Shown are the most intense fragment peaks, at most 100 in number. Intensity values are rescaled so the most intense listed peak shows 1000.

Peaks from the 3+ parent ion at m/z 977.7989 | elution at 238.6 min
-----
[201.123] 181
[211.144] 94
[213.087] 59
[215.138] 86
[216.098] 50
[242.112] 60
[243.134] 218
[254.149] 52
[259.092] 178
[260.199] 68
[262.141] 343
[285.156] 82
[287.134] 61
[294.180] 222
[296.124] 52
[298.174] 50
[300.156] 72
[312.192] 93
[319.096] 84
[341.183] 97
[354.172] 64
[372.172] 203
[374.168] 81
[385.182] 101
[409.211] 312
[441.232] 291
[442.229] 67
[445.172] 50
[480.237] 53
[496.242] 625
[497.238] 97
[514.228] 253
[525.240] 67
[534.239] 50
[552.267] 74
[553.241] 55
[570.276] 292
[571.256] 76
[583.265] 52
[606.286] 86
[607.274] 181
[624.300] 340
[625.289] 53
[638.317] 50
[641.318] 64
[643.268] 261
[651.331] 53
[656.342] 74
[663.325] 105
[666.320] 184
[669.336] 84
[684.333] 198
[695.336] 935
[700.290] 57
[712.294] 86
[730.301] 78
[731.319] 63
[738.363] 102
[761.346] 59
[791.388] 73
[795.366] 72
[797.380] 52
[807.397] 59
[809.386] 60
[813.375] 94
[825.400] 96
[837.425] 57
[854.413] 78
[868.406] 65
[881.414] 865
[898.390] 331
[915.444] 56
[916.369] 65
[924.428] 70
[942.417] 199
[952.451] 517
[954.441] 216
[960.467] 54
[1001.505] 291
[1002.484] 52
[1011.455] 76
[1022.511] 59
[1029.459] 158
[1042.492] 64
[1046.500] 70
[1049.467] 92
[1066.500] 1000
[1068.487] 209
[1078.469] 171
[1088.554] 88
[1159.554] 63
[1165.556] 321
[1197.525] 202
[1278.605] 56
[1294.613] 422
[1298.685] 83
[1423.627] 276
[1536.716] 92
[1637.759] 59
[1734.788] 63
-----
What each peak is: internal LP = 211.144 | internal TL = 215.138 | internal QS = 216.098 | internal LE = 243.134 | internal EE = 259.092 | y(2) = 262.141 | internal VNA = 285.156 | internal AQS = 287.134 | internal LPT-H2O = 294.180 | b(3) = 300.156 | internal LPT = 312.192 | y(3) = 409.211 | internal PTLE = 441.232 | internal WEE = 445.172 | b(5)-H2O = 480.237 | y(4) = 496.242 | internal PTWE = 514.228 | y(9)-NH3^2 = 525.240 | internal PTLEE = 570.276 | y(5)-H2O = 606.286 | y(5)-NH3 = 607.274 | y(5) = 624.300 | internal PTWEE = 643.268 | a(6) = 656.342 | b(6)-H2O = 666.320 | b(6) = 684.333 | y(6) = 695.336 | internal PTWEES = 730.301 | b(7)-H2O = 795.366 | b(7) = 813.375 | y(7) = 881.414 | b(8)-H2O = 924.428 | b(8) = 942.417 | y(8) = 952.451 | b(9)-H2O = 1011.455 | b(9) = 1029.459 | y(9)-NH3 = 1049.467 | y(9) = 1066.500 | y(10) = 1165.556 | b(11) = 1197.525 | b(12) = 1294.613 | y(12) = 1423.627 | y(13) = 1536.716 | b(15) = 1637.759
Interpretation: ADLPTWEESPAPTLEEVNAWAQSFDK, probability 99%
Modifications: none | Elemental formula: C132H191N31O45 | Calculated mass: 2930.3610 Da | Bond coverage: 19 of 25 | Residues the ladder does not order: A1-L3, P4-W6, P10-A11, D25-K26

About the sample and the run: Organism(s): Homo sapiens. The sample: material: cell line; strain: OVCAR3. enzyme=trypsin. Spectra were acquired by HCD fragmentation.